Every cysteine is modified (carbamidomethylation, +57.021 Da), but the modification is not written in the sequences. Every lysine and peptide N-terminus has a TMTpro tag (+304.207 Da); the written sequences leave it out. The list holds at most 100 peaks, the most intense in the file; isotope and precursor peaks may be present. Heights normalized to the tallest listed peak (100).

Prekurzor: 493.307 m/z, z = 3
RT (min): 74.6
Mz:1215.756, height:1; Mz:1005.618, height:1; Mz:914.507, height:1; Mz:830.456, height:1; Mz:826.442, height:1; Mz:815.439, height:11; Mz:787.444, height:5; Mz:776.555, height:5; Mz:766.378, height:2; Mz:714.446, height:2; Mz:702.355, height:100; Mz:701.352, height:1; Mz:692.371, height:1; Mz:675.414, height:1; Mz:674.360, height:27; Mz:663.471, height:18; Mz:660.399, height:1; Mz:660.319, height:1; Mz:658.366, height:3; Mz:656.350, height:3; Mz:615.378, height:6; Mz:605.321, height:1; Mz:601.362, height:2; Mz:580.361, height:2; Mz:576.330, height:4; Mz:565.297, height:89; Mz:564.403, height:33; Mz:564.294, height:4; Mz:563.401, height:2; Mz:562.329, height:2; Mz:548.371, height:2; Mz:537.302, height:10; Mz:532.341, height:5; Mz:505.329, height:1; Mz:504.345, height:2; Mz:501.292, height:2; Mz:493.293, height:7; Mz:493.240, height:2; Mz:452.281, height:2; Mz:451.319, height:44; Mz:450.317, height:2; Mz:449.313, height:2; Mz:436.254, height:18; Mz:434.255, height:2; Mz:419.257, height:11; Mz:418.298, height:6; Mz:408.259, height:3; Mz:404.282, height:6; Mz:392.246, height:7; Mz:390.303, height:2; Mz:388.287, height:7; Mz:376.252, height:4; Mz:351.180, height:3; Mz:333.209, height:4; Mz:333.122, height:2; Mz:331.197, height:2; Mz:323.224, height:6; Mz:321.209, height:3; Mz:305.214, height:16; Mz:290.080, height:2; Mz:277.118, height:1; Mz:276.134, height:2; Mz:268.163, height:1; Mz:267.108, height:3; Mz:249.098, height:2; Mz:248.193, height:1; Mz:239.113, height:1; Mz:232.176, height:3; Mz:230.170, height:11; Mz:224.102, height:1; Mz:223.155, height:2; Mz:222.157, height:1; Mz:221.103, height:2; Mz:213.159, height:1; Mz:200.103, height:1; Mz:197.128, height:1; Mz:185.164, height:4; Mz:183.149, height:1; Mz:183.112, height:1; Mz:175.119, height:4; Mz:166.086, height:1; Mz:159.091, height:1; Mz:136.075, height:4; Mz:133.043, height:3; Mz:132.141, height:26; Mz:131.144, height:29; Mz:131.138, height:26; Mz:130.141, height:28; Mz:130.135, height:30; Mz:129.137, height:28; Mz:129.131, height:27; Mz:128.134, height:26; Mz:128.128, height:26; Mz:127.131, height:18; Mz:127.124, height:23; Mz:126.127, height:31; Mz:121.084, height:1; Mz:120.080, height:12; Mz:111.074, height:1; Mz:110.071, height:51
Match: MEHLVLK
Confidence: secure, 99%
Modifications: only the fixed ones | Elemental formula: C55[13C]14H118N12[15N]4O16S | Monoisotopic mass: 1476.8984 Da | Share of listed intensity explained: 80% | Backbone bonds with an ion: 6 of 6 | Organism: Mus musculus | Precursor neutral mass: 1476.899 Da
Identified fragments: 451.32 -> y(1) +K, 564.40 -> y(2) +L, 663.47 -> y(3) +V, 776.56 -> y(4) +L, 436.25 -> b(1) +M, 565.30 -> b(2) +E, 702.36 -> b(3) +H, 815.44 -> b(4) +L, 914.51 -> b(5) +V, 408.26 -> a(1), 537.30 -> a(2), 674.36 -> a(3), 787.44 -> a(4), 185.16 -> internal LV-28, 213.16 -> internal LV, 239.11 -> internal EH-28, 249.10 -> internal EH-18, 267.11 -> internal EH, 110.07 -> H immonium, 305.21 -> intact tag, 126.13 -> tag reporter, 127.12 -> tag reporter, 127.13 -> tag reporter, 128.13 -> tag reporter, 128.13 -> tag reporter, 129.13 -> tag reporter, 129.14 -> tag reporter, 130.14 -> tag reporter, 130.14 -> tag reporter, 131.14 -> tag reporter, 131.14 -> tag reporter, 132.14 -> tag reporter, 111.07 -> H immonium M+1

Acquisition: The sample was taken from Mus musculus. Sample conditions: material: chondrocytes; extract: total protein (unenriched); fraction: 02. The proteins had been digested by trypsin. MS instrument: Orbitrap Fusion Lumos.